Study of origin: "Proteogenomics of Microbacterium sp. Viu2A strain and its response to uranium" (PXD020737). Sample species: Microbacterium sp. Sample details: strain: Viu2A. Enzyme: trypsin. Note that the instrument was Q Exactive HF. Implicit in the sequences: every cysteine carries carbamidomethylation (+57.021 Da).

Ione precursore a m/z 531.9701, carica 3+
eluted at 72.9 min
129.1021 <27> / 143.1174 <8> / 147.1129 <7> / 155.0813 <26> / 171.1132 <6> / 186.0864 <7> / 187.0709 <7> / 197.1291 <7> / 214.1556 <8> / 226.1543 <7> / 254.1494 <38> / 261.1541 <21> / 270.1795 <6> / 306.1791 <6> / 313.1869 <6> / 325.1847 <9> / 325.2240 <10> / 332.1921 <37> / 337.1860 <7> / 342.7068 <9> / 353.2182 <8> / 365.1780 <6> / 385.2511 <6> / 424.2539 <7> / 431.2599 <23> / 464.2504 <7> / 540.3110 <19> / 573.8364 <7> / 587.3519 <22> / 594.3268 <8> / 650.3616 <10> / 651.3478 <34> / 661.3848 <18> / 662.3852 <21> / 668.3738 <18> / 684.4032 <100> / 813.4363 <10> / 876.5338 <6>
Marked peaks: y1 = 147.1129, y2 = 261.1541, y3 = 332.1921, y4 = 431.2599, y6 = 587.3519, y7 = 684.4032, y7++ = 342.7068, y8 = 813.4363, b3 = 313.1869, b5 = 540.3110, b7 = 668.3738, y1-H2O = 129.1021, b6-NH3 = 594.3268, b7-H2O = 650.3616, b7-NH3 = 651.3478, a2 = 214.1556, internal-GL-CO = 143.1174, internal-PG = 155.0813, internal-GL = 171.1132, internal-NA = 186.0864, internal-PGV = 254.1494, internal-VVA = 270.1795, internal-PGVV = 353.2182, internal-PGVVA = 424.2539
Top hit: QIALNAGLEPGVVANK (confidence 0.99)
Monoisotopic mass: 1592.8886 Da
Cleavages seen: 10 of 15
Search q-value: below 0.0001
Precursor neutral mass: 1592.888 Da
Order not fixed by the main ion series: Q1-A3, L4-N5, A6-G7, G11-V12